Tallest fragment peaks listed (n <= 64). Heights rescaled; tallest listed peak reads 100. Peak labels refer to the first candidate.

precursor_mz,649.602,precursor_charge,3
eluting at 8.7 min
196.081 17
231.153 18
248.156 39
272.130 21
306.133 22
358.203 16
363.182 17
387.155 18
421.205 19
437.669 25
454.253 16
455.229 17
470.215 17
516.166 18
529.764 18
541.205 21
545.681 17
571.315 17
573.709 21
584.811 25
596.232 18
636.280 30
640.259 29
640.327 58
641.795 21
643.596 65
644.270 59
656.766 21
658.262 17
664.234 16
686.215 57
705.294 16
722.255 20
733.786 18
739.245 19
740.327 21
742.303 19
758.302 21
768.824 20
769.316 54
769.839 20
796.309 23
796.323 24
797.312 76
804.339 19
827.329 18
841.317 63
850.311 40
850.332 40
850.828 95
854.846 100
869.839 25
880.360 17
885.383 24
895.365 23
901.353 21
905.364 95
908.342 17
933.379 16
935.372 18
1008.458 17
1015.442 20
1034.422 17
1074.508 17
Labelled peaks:
  248.156 y2
  363.182 y3
  636.280 y6
  796.309 y7
  933.379 y8
  1034.422 y9
  740.327 y13++
  768.824 y14++
  854.846 y16++
  905.364 y17++
  640.259 b7
  742.303 b14++
  850.332 b16++
  895.365 b9-H2O
  733.786 b14-NH3++
  841.317 b16-H2O++
  643.596 parent-H2O+++
Best hit: HTGN(+0.98)GATC(+57.02)LTHC(+57.02)DGTDTK - fairly high, 85%
Modifications: deamidation on N4, carbamidomethylation on C8 and carbamidomethylation on C12 | Theoretical neutral mass: 1945.7894 Da | Explained intensity: 34% | Backbone bonds with an ion: 12 of 17 | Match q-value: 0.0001 | Organism: Homo sapiens | Neutral mass: 1945.784 Da | Order taken from the database: G3-N4, A6-T7, C8-L9, D13-G14, T17-K18

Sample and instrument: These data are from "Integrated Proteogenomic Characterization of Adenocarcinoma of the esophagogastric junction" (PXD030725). Organism(s): Homo sapiens. Conditions of this sample: material: esophagogastric junction tissue. The digesting enzyme was trypsin. Mass spectrometer used: autoflex.